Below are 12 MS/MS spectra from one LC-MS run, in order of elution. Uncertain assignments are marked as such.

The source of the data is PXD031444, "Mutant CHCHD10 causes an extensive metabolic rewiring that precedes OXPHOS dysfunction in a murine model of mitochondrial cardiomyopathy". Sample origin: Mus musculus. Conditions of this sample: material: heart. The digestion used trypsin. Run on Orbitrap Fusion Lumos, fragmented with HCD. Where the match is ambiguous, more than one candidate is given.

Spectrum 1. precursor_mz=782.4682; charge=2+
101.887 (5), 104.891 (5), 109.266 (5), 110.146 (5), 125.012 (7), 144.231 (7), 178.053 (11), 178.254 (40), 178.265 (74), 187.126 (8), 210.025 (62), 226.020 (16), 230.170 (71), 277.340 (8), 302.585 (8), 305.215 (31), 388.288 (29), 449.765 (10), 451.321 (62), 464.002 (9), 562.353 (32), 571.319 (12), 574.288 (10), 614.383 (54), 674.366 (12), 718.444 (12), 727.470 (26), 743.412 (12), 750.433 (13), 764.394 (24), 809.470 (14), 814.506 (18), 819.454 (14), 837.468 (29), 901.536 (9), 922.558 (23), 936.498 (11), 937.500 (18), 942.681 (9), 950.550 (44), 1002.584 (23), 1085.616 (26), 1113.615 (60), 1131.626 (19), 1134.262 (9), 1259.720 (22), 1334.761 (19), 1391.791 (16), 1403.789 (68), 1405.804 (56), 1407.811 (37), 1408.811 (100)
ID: K(tmtpro)ETSSLYK(tmtpro)
P(correct): 50%
Lower-ranked matches: (tmtpro)-KETSSLYK(tmtpro) (45%)
Neutral mass: 1562.922 Da
Annotation for the first candidate: 305.215 -> cleaved tag; 451.321 -> y1; 562.353 -> b2; 614.383 -> y2; 727.470 -> y3; 750.433 -> b4; 809.470 -> a5; 814.506 -> y4; 819.454 -> b5-H2O; 837.468 -> b5; 901.536 -> y5; 922.558 -> a6; 950.550 -> b6; 1002.584 -> y6; 1085.616 -> a7; 1113.615 -> b7; 1131.626 -> y7

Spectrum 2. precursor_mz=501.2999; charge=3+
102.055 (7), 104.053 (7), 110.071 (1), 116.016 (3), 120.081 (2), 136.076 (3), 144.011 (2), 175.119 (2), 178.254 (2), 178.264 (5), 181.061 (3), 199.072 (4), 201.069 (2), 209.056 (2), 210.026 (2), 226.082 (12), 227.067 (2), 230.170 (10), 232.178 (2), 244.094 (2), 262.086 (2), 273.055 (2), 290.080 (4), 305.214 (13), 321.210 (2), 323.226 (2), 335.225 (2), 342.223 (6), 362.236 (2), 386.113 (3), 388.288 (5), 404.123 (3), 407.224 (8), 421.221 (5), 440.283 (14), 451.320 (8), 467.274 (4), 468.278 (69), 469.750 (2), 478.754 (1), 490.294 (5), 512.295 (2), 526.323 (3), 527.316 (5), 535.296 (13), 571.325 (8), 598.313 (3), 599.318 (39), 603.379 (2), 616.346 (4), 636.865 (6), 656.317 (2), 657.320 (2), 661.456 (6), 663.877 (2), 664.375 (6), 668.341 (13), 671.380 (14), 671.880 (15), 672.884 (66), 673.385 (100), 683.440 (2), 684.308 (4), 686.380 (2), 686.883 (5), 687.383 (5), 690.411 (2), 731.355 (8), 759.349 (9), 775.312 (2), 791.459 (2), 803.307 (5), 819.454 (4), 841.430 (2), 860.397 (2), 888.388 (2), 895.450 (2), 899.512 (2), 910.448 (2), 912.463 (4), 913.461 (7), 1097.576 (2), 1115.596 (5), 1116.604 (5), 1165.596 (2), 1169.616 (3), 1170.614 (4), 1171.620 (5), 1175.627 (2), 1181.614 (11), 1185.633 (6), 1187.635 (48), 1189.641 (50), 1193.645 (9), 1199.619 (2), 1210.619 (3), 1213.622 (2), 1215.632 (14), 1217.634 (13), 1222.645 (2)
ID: RVHPISTM(ox)IK(tmtpro)
P(correct): 95%
Mods: oxidation on M8 and a TMTpro tag on K10 | Molecular formula: C60[13C]7H117N17[15N]2O17S | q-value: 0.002 | Neutral mass: 1500.878 Da | Order not fixed by the main ion series: V2-P4
Annotation: 104.053 -> M immonium; 110.071 -> H immonium; 120.081 -> b2-NH3^2; 305.214 -> cleaved tag; 451.320 -> y1; 469.750 -> b8^2; 490.294 -> b4; 603.379 -> b5; 673.385 -> y9^2; 690.411 -> b6; 791.459 -> b7; 899.512 -> y5

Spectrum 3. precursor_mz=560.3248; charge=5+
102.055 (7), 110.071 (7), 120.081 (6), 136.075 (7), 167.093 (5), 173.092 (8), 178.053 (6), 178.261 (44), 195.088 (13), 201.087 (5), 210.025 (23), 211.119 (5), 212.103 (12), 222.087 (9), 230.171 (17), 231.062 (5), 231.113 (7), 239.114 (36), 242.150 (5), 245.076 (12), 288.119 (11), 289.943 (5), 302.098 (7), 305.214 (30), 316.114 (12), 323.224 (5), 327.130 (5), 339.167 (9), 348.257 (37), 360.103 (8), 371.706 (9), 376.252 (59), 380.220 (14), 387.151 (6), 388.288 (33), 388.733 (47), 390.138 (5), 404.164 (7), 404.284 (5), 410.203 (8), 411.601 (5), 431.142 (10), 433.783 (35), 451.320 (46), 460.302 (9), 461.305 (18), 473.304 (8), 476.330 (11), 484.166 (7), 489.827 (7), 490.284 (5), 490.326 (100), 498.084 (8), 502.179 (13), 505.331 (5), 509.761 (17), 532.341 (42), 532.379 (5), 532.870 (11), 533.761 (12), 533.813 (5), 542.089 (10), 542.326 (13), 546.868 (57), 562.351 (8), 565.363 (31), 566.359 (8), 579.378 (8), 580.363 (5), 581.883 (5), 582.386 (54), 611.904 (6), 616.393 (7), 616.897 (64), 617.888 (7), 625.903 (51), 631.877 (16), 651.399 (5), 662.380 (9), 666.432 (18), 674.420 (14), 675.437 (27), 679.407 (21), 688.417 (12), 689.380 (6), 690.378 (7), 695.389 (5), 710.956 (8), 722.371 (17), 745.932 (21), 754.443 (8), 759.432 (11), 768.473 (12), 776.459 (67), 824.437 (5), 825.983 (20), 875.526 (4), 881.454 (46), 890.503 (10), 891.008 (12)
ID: (tmtpro)-EK(tmtpro)LIASVADDEAAVPNNK(tmtpro) with an M+1 precursor
P(correct): 99%
Mods: a TMTpro tag on the N-terminus, a TMTpro tag on K2 and a TMTpro tag on K18 | Molecular formula: C104[13C]21H209N25[15N]6O39 | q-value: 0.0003 | Neutral mass: 2796.588 Da (M+1 peak) | Order not fixed by the main ion series: E1-K2
Annotation: 102.055 -> E immonium; 173.092 -> int(EA-CO); 201.087 -> int(EA); 212.103 -> int(PN); 231.062 -> int(DD); 242.150 -> int(AAV); 245.076 -> int(DE); 302.098 -> int(ADD); 305.214 -> cleaved tag; 316.114 -> int(DEA); 360.103 -> int(DDE); 380.220 -> y4-NH3^2; 387.151 -> int(DEAA); 388.733 -> y4^2; 431.142 -> int(ADDE); 433.783 -> b2^2; 451.320 -> y1; 490.326 -> b3^2; 546.868 -> b4^2; 565.363 -> y2; 582.386 -> b5^2; 616.897 -> b6-H2O^2; 625.903 -> b6^2; 662.380 -> y3-NH3; 666.432 -> b7-H2O^2; 675.437 -> b7^2; 679.407 -> y3; 710.956 -> b8^2; 759.432 -> y4-NH3; 768.473 -> b9^2; 776.459 -> y4; 825.983 -> b10^2; 875.526 -> y5; 890.503 -> b11^2; 891.008 -> b11^2 13C

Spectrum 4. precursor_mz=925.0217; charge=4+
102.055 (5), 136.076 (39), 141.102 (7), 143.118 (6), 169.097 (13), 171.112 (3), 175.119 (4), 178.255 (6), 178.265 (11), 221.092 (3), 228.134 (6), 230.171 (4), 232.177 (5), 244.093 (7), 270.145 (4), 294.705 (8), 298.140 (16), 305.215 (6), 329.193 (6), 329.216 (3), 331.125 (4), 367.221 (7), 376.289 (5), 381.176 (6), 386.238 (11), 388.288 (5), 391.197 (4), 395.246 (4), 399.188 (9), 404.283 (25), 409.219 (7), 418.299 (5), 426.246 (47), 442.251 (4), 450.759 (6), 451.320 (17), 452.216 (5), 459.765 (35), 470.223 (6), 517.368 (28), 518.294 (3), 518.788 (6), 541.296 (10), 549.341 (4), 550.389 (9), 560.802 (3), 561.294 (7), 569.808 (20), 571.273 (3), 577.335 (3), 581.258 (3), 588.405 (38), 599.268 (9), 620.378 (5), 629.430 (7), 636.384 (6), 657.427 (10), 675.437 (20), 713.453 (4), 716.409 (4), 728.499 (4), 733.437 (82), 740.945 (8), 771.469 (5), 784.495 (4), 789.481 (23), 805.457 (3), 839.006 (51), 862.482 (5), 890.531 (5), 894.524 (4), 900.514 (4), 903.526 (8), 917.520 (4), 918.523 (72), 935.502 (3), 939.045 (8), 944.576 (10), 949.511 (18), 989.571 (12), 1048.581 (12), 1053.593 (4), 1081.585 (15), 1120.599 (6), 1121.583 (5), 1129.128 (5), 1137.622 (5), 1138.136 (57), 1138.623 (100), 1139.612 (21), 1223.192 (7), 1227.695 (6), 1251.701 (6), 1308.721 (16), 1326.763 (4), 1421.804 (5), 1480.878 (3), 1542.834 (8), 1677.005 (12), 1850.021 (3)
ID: (tmtpro)-VLASNEYGIGLPAETAEPVK(tmtpro)VSEPPLPPGR with an M+1 precursor
P(correct): 99%
Mods: a TMTpro tag on the N-terminus and a TMTpro tag on K20 | Molecular formula: C155[13C]14H273N37[15N]4O50 | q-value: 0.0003 | Neutral mass: 3696.058 Da (M+1 peak) | Order not fixed by the main ion series: G8-I9, P12-E14, P18-V19, P25-L26, P28-G29
Annotation: 102.055 -> E immonium; 136.076 -> Y immonium; 141.102 -> int(PA-CO); 143.118 -> int(GI-CO); 169.097 -> int(PA); 171.112 -> int(GI); 175.119 -> y1; 221.092 -> int(YG); 228.134 -> int(GIG); 244.093 -> int(NE); 298.140 -> int(PAE); 305.215 -> cleaved tag; 329.193 -> y3; 331.125 -> int(SNE); 367.221 -> y7^2; 376.289 -> a1; 391.197 -> int(YGIG); 399.188 -> int(PAET); 404.283 -> b1; 409.219 -> y4-NH3; 426.246 -> y4; 470.223 -> int(PAETA); 517.368 -> b2; 588.405 -> b3; 599.268 -> int(PAETAE); 629.430 -> int(PVK(tmtpro)); 636.384 -> y6; 657.427 -> b4-H2O; 675.437 -> b4; 716.409 -> y7-NH3; 728.499 -> int(PVK(tmtpro)V); 733.437 -> y7; 740.945 -> y11^2; 771.469 -> b5-H2O; 789.481 -> b5; 839.006 -> y13^2; 862.482 -> y8; 890.531 -> a6; 894.524 -> y14-H2O^2; 900.514 -> b6-H2O; 903.526 -> y14^2; 918.523 -> b6; 939.045 -> y15^2; 944.576 -> int(PVK(tmtpro)VSE); 949.511 -> y9; 989.571 -> y16^2; 1048.581 -> y10; 1053.593 -> a7; 1081.585 -> b7; 1120.599 -> b8-H2O; 1121.583 -> b8-NH3; 1129.128 -> y19-H2O^2; 1138.136 -> y19^2; 1223.192 -> y21^2; 1251.701 -> b9; 1308.721 -> b10; 1421.804 -> b11; 1480.878 -> y11; 1677.005 -> y13

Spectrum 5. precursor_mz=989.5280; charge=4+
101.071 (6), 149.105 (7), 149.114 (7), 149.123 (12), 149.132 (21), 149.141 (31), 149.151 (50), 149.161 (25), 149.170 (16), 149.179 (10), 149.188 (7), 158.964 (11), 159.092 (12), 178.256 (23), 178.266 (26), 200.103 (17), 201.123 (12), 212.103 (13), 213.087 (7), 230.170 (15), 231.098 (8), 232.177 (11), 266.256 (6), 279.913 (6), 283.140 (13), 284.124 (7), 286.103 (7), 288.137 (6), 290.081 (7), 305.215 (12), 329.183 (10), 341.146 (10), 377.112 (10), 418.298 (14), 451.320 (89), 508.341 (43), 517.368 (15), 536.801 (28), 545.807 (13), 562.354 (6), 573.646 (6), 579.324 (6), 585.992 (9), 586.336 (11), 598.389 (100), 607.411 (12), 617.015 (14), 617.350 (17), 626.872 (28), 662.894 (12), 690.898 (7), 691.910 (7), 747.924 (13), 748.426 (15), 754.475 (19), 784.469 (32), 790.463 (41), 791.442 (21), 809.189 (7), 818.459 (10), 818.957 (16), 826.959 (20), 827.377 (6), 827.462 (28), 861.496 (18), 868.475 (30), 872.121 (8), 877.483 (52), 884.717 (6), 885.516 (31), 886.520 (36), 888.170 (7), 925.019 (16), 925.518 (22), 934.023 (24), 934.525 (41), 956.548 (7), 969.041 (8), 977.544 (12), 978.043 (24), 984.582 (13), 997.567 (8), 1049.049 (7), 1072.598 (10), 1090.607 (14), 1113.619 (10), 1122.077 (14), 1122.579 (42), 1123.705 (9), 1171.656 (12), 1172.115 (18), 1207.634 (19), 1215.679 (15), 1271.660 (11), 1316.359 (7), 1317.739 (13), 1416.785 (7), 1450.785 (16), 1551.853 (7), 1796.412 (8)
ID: (tmtpro)-SEVK(tmtpro)AEAGNSATLSC(cam)EVAQAQTEVTWFK(tmtpro) with an M+1 precursor
P(correct): 95%
Mods: a TMTpro tag on the N-terminus, a TMTpro tag on K4, carbamidomethylation on C15 and a TMTpro tag on K28 | Molecular formula: C154[13C]21H280N38[15N]6O56S | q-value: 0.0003 | Neutral mass: 3954.083 Da (M+1 peak) | Order not fixed by the main ion series: S1-A5, A7-G8, C15-E16, V17-T22
Annotation: 101.071 -> Q immonium; 159.092 -> W immonium; 305.215 -> cleaved tag; 377.112 -> int(SC(cam)E); 451.320 -> y1; 562.354 -> b5^2; 598.389 -> y2; 626.872 -> b6^2; 690.898 -> b8^2; 747.924 -> b9^2; 748.426 -> b9^2 13C; 784.469 -> y3; 791.442 -> b10^2; 826.959 -> b11^2; 827.462 -> b11^2 13C; 877.483 -> b12^2; 885.516 -> y4; 886.520 -> y4 13C; 925.019 -> b13-H2O^2; 925.518 -> b13-NH3^2; 934.023 -> b13^2; 934.525 -> b13^2 13C; 969.041 -> b14-NH3^2; 977.544 -> b14^2; 978.043 -> b14^2 13C; 984.582 -> y5; 1049.049 -> b15-NH3^2; 1113.619 -> y6; 1122.077 -> b16^2; 1122.579 -> b16^2 13C; 1123.705 -> b5

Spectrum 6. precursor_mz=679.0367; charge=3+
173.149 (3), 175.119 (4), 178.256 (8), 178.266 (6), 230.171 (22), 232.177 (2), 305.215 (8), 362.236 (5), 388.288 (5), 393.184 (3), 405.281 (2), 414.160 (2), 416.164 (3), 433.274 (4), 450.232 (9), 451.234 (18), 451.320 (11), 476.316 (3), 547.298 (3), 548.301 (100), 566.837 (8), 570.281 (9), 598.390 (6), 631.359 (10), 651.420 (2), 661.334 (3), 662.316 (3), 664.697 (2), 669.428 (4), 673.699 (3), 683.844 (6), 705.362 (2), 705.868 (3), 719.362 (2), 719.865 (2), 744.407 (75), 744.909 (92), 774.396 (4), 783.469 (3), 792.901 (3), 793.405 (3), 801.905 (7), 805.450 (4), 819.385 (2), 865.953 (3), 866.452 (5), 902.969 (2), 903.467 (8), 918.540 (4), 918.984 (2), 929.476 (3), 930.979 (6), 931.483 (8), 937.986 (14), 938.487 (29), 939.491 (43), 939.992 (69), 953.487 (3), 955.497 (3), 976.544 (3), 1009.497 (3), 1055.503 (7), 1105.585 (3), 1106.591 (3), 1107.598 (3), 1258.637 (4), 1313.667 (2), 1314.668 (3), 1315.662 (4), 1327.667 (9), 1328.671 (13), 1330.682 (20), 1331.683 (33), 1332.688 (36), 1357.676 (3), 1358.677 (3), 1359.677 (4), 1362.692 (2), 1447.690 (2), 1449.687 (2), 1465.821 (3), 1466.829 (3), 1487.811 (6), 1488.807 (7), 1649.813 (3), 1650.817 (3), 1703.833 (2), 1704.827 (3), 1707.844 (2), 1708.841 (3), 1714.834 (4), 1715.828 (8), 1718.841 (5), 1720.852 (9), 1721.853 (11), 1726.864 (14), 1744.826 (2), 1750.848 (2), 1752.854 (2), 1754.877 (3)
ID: no peptide assigned
Neutral mass: 2034.088 Da

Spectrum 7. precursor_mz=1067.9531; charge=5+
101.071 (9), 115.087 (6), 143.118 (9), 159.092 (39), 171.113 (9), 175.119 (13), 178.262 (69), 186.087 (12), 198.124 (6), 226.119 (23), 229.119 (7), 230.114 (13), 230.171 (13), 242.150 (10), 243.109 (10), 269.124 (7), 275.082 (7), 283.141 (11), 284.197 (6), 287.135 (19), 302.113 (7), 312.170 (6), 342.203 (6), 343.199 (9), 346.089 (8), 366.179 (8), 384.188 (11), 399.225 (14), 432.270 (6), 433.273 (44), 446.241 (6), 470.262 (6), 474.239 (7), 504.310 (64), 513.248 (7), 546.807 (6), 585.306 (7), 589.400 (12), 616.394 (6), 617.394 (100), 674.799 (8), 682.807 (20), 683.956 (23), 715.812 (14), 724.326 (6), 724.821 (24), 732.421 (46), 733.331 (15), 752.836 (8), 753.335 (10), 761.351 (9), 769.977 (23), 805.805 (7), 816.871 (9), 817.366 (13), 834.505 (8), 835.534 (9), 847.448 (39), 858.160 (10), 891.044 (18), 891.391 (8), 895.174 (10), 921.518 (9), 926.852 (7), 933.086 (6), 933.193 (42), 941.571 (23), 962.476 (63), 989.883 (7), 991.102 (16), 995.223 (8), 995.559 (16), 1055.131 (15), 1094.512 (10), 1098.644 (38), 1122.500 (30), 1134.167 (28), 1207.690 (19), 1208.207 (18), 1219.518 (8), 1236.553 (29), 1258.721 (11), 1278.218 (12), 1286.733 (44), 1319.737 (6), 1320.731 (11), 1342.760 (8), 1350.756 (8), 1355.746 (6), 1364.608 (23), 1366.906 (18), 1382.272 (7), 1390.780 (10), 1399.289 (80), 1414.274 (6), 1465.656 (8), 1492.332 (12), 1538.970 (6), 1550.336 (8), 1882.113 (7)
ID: (tmtpro)-QAIDDDC(cam)NQTGQMTAGLLDWPQGTFASQVTLEGDK(tmtpro)VK(tmtpro)VER with an M+1 precursor
P(correct): 98%
Mods: a TMTpro tag on the N-terminus, carbamidomethylation on C7, a TMTpro tag on K35 and a TMTpro tag on K37 | Molecular formula: C211[13C]21H372N56[15N]6O76S2 | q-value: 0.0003 | Neutral mass: 5334.729 Da (M+1 peak) | Order not fixed by the main ion series: G11-D19, G23-T24, G33-D34, K35-V36, K37-E39
Annotation: 101.071 -> Q immonium; 143.118 -> int(GL-CO); 159.092 -> W immonium; 171.113 -> int(GL); 175.119 -> y1; 186.087 -> int(GQ); 198.124 -> int(PQ-CO); 226.119 -> int(PQ); 229.119 -> int(ID); 230.114 -> int(QT); 242.150 -> int(AGL); 243.109 -> int(NQ); 275.082 -> int(C(cam)N); 283.141 -> int(PQG); 284.197 -> int(GLL); 287.135 -> y2-NH3; 302.113 -> int(DW); 342.203 -> int(LLD); 343.199 -> int(TAGL); 346.089 -> int(DDD); 384.188 -> int(PQGT); 399.225 -> int(GLLD); 433.273 -> b1; 504.310 -> b2; 589.400 -> a3; 617.394 -> b3; 683.956 -> y6^2; 732.421 -> b4; 769.977 -> y8^2; 834.505 -> y9^2; 835.534 -> y4; 847.448 -> b5; 858.160 -> y18^3; 891.044 -> y10^2; 933.193 -> y20^3; 941.571 -> y11^2; 962.476 -> b6; 991.102 -> y12^2; 995.223 -> y21^3; 995.559 -> y21^3 13C; 1055.131 -> y13^2; 1094.512 -> a7; 1098.644 -> y14^2; 1122.500 -> b7; 1134.167 -> y15^2; 1207.690 -> y16^2; 1219.518 -> b8-NH3; 1236.553 -> b8; 1278.218 -> y18-NH3^2; 1286.733 -> y18^2; 1350.756 -> y19^2; 1364.608 -> b9; 1366.906 -> y6; 1390.780 -> y20-NH3^2; 1399.289 -> y20^2; 1465.656 -> b10; 1492.332 -> y21^2; 1882.113 -> y11

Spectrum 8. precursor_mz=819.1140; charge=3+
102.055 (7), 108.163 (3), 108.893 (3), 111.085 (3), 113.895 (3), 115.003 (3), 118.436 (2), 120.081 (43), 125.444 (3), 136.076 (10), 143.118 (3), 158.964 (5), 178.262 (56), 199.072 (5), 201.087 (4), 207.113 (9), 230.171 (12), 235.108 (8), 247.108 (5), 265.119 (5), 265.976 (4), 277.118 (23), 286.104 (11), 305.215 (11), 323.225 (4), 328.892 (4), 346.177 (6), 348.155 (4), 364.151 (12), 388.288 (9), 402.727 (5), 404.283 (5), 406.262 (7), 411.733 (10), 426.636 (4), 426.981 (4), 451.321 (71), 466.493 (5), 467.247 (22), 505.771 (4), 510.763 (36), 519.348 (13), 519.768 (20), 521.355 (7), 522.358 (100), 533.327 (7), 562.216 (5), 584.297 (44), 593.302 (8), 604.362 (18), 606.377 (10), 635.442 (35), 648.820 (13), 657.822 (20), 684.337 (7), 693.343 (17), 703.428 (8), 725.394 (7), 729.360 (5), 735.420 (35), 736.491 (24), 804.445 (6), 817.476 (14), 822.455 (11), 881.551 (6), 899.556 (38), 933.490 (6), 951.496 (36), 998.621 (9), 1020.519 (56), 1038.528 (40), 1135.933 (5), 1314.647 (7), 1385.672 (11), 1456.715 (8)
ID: (tmtpro)-TLSESESFEAAVYTLAK(tmtpro) with an M+1 precursor
P(correct): 99%
Mods: a TMTpro tag on the N-terminus and a TMTpro tag on K17 | Molecular formula: C98[13C]14H178N20[15N]4O36 | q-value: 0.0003 | Neutral mass: 2454.320 Da (M+1 peak) | Order not fixed by the main ion series: F8-E9
Annotation: 102.055 -> E immonium; 120.081 -> F immonium; 136.076 -> Y immonium; 201.087 -> int(EA); 207.113 -> int(SF-CO); 235.108 -> int(SF); 247.108 -> int(YT-H2O); 265.119 -> int(YT); 277.118 -> int(FE); 305.215 -> cleaved tag; 348.155 -> int(FEA); 364.151 -> int(ESF); 406.262 -> b1; 451.321 -> y1; 519.348 -> b2; 522.358 -> y2; 606.377 -> b3; 635.442 -> y3; 735.420 -> b4; 736.491 -> y4; 804.445 -> b5-H2O; 822.455 -> b5; 881.551 -> y5-H2O; 899.556 -> y5; 933.490 -> b6-H2O; 951.496 -> b6; 998.621 -> y6; 1020.519 -> b7-H2O; 1038.528 -> b7; 1314.647 -> b9; 1385.672 -> b10; 1456.715 -> b11

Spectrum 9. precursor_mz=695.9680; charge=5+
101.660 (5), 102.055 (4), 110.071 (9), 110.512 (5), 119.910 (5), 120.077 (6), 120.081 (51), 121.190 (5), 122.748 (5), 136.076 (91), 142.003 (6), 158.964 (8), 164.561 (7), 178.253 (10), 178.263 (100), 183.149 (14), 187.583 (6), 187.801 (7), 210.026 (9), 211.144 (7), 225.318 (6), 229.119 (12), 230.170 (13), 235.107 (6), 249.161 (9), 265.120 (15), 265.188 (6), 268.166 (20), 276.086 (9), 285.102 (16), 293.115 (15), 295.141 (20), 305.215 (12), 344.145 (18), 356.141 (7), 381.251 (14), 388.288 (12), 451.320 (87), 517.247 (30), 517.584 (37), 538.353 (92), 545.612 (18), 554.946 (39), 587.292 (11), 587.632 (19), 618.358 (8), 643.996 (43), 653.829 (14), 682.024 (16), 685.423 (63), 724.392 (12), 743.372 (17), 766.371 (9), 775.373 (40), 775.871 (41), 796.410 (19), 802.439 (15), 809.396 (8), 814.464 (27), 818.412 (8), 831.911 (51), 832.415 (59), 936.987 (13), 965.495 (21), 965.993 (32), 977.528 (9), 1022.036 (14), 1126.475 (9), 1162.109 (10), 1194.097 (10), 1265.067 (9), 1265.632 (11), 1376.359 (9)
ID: M(ox)HAAYIRPGGVHQDLPLGLLDDIYEFSK(tmtpro)
P(correct): 85%
Lower-ranked matches: MH(ox)AAYIRPGGVHQDLPLGLLDDIYEFSK(tmtpro) (10%)
Mods: oxidation on M1 and a TMTpro tag on K28 | Molecular formula: C152[13C]7H244N38[15N]2O45S | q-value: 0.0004 | Neutral mass: 3474.804 Da | Order not fixed by the main ion series: M1-H2, A4-H12, Q13-D14, L20-I23
Annotation for the first candidate: 102.055 -> E immonium; 110.071 -> H immonium; 120.081 -> F immonium; 136.076 -> Y immonium; 183.149 -> int(LP-CO); 211.144 -> int(LP); 229.119 -> int(DL); 235.107 -> int(AY); 265.120 -> int(YE-CO); 268.166 -> int(PLG); 285.102 -> b2; 293.115 -> int(YE); 305.215 -> cleaved tag; 344.145 -> int(LDD); 356.141 -> b3; 381.251 -> int(LPLG); 451.320 -> y1; 517.247 -> b14^3; 517.584 -> b14^3 13C; 538.353 -> y2; 554.946 -> b15^3; 587.292 -> b16^3; 643.996 -> b18^3; 653.829 -> b12^2; 685.423 -> y3; 766.371 -> b14-H2O^2; 775.373 -> b14^2; 775.871 -> b14^2 13C; 802.439 -> y11^2; 814.464 -> y4; 831.911 -> b15^2; 832.415 -> b15^2 13C; 936.987 -> b17^2; 965.495 -> b18^2; 965.993 -> b18^2 13C; 977.528 -> y5; 1022.036 -> b19^2

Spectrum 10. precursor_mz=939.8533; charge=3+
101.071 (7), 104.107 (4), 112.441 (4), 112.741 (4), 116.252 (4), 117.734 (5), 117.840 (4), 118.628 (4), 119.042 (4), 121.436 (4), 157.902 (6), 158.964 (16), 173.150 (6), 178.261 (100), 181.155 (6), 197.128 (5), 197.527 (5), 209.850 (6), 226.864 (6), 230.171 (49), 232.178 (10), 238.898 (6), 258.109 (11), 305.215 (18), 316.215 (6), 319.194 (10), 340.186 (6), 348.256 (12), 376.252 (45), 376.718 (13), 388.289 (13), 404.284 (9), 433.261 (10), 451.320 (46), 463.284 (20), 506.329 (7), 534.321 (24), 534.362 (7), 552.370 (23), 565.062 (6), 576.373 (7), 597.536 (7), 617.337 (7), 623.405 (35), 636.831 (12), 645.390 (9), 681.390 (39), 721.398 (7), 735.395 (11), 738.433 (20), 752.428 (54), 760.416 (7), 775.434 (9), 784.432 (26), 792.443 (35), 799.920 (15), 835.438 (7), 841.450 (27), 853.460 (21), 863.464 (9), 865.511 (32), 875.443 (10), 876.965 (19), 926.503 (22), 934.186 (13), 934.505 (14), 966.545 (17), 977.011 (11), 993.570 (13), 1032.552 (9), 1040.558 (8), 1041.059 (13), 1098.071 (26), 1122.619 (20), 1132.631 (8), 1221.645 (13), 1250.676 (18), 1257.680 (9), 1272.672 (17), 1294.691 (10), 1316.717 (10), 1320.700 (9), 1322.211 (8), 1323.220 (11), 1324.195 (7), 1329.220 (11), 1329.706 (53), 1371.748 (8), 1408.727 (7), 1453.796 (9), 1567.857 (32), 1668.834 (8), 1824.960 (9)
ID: unassigned
Neutral mass: 2816.538 Da

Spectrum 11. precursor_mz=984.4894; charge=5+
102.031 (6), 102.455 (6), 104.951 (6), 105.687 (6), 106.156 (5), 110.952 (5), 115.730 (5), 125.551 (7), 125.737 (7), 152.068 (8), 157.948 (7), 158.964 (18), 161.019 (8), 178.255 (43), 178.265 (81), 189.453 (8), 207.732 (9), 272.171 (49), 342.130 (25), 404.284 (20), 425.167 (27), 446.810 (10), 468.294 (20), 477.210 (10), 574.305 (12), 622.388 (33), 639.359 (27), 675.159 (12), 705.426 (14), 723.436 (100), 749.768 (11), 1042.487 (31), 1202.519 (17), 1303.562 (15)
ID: (tmtpro)-VFATPEDTEVSPNK(tmtpro)GTLSVMDQFAQEIATC(cam)SSNN(deam)GNPVPR with an M+1 precursor
P(correct): 55%
Neutral mass: 4917.411 Da (M+1 peak)
Annotation: 272.171 -> y2; 342.130 -> int(PED); 404.284 -> b1; 468.294 -> y4; 622.388 -> b3; 639.359 -> y6; 705.426 -> b4-H2O; 723.436 -> b4; 1042.487 -> y10; 1202.519 -> y11; 1303.562 -> y12

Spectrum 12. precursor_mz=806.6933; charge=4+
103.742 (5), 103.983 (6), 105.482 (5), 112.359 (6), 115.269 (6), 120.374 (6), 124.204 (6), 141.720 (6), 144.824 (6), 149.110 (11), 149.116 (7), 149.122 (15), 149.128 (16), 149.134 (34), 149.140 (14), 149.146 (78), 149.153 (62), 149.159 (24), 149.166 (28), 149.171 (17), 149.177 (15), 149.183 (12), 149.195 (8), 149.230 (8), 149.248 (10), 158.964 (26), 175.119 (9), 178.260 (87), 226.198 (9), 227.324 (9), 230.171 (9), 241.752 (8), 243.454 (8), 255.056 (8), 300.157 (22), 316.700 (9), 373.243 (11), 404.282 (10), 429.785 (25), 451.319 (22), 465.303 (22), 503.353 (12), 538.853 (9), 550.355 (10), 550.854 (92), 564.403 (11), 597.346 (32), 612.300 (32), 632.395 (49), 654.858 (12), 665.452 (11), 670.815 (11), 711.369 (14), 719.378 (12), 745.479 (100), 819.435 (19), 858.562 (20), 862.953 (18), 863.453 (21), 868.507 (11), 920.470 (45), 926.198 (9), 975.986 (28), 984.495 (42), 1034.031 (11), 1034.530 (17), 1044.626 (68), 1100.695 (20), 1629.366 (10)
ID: (tmtpro)-VVELLADIVQN(deam)SSLEDSQIEK(tmtpro)ER
P(correct): 95%
Mods: a TMTpro tag on the N-terminus, deamidation on N11 and a TMTpro tag on K21 | Molecular formula: C127[13C]14H237N31[15N]4O49 | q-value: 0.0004 | Neutral mass: 3222.744 Da | Order not fixed by the main ion series: A6-D7, S13-L14, S17-E22
Annotation: 175.119 -> y1; 300.157 -> int(LAD); 404.282 -> b1; 503.353 -> b2; 597.346 -> y7^2; 632.395 -> b3; 654.858 -> y8^2; 719.378 -> y9^2; 745.479 -> b4; 819.435 -> y11^2; 858.562 -> b5; 862.953 -> y12^2; 863.453 -> y12^2 13C; 920.470 -> y13^2; 975.986 -> y14-NH3^2; 984.495 -> y14^2; 1034.031 -> y15^2; 1034.530 -> y15^2 13C; 1044.626 -> b7